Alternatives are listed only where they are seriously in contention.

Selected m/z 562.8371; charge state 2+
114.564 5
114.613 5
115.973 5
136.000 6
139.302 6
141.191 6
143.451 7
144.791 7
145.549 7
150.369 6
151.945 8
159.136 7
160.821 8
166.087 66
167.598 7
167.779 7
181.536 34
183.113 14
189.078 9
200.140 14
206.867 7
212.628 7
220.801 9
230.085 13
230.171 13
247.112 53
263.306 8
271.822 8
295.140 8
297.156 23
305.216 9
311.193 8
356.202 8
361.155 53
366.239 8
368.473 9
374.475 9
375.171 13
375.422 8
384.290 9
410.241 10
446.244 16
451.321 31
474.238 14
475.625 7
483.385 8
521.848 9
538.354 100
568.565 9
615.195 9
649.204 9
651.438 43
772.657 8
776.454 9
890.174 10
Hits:
1) VM[Oxidation]NLISK[TMTpro] [very strong, 98%]
Elemental formula: C43[13C]7H90N10[15N]2O14S
Precursor error: +0.1 ppm
Intensity explained: 47%
Backbone bonds with an ion: 5 of 6
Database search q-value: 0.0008
From protein: Hsc70-interacting protein (St13, Q99L47)
Species: Mus musculus
Observed mass: 1123.660 Da
Order not shown by the fragments: V1-M2
What each peak is:
114.564 5 unknown
114.613 5 unknown
115.973 5 unknown
136.000 6 unknown
139.302 6 unknown
141.191 6 unknown
143.451 7 unknown
144.791 7 unknown
145.549 7 unknown
150.369 6 unknown
151.945 8 unknown
159.136 7 unknown
160.821 8 unknown
166.087 66 unknown
167.598 7 unknown
167.779 7 unknown
181.536 34 unknown
183.113 14 b2-CH4SO
189.078 9 unknown
200.140 14 unknown
206.867 7 unknown
212.628 7 unknown
220.801 9 unknown
230.085 13 unknown
230.171 13 unknown
247.112 53 b2
263.306 8 unknown
271.822 8 unknown
295.140 8 unknown
297.156 23 b3-CH4SO
305.216 9 tag ion
311.193 8 unknown
356.202 8 unknown
361.155 53 b3
366.239 8 unknown
368.473 9 unknown
374.475 9 unknown
375.171 13 M[Oxidation]NL internal
375.422 8 unknown
384.290 9 unknown
410.241 10 b4-CH4SO
446.244 16 a4
451.321 31 y1
474.238 14 b4
475.625 7 unknown
483.385 8 unknown
521.848 9 unknown
538.354 100 y2
568.565 9 unknown
615.195 9 unknown
649.204 9 unknown
651.438 43 y3
772.657 8 unknown
776.454 9 unknown
890.174 10 unknown

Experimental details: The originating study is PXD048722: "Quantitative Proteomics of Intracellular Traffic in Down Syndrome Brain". Origin (species): Mus musculus. Peptides were generated by digestion with trypsin. Instrument for these spectra: Orbitrap Fusion.